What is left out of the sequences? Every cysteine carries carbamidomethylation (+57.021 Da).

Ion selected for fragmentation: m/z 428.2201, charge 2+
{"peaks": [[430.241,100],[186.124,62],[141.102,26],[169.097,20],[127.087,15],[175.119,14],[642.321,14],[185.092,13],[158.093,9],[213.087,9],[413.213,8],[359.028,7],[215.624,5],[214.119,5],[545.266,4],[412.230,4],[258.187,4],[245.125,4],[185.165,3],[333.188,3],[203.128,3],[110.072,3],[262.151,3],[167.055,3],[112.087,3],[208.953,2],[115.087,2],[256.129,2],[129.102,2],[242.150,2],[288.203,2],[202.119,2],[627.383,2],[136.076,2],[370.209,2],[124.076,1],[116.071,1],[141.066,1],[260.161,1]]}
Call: NVPDPASR
Reliability: secure
Chemical formula: C35H58N12O13 | Share of listed intensity explained: 83% | Bond coverage: 6 of 7 | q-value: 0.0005 | Neutral mass: 854.426 Da
Assignments: 112.087 is imm. R-NH3, 141.102 is internal PA-CO, 158.093 is y1-NH3, 169.097 is internal PA, 175.119 is y1, 185.092 is internal PD-CO, 186.124 is a2, 213.087 is internal PD, 214.119 is b2, 215.624 is y4++, 245.125 is y2-NH3, 256.129 is internal PAS, 262.151 is y2, 333.188 is y3, 412.230 is y4-H2O, 413.213 is y4-NH3, 430.241 is y4, 545.266 is y5, 642.321 is y6

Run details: Peptides were generated by digestion with trypsin. MS/MS acquired on Q Exactive.